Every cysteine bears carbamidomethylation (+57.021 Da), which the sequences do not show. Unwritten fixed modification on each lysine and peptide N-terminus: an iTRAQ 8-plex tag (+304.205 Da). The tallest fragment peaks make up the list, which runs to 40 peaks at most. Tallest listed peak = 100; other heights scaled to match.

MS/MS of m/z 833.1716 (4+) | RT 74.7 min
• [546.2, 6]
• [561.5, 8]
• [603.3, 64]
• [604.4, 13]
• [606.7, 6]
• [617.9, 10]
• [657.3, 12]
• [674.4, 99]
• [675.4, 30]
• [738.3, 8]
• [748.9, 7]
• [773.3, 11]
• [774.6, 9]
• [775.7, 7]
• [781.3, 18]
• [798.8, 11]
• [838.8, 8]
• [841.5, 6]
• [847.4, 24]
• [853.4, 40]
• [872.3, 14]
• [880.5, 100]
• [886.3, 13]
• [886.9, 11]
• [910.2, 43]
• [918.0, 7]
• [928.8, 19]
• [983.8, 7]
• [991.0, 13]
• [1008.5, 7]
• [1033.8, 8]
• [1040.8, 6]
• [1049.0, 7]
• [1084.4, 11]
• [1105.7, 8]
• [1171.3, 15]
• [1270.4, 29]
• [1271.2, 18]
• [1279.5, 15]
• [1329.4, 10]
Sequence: AGPSDM[Oxidation]ELLFDVFLETVRDTVAGNAEGR
Probability: 90%
Next best: none
Modifications: oxidation on M6; Monoisotopic mass: 3328.6552 Da; Error: +0.6 ppm; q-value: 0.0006; Protein: Multifunctional protein CAD (Cad, A0A8I5ZMM2); Protein positions: 420-447
Assignments: y5 = 546.2; b8++ = 561.5; y6 = 603.3; y6 isotope = 604.4; b9++ = 617.9; y7-NH3 = 657.3; y7 = 674.4; y7 isotope = 675.4; y14++ = 738.3; b11++ = 748.9; y8 = 773.3; b14++ = 928.8; b7 = 1008.5; y19++ = 1049.0; b18++ = 1171.3; b20-H2O++ = 1270.4; b20++ = 1279.5

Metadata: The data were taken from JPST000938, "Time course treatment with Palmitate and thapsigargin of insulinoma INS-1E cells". This sample is of Rattus rattus origin. Rat INS-1E insulinoma cells were treated with palmitate or thapsigargin over a time course (0, 4, 16, 24 h) in biological duplicate, each set labelled with iTRAQ 8-plex. The study maps the beta-cell proteome response to lipotoxicity and ER stress. Recorded for this sample: material: INS-1E insulinoma cells; strain: INS-1E. For digestion, trypsin was used. Acquisition: CID on LTQ Orbitrap Velos. Fragment tolerance: 0.5 m/z.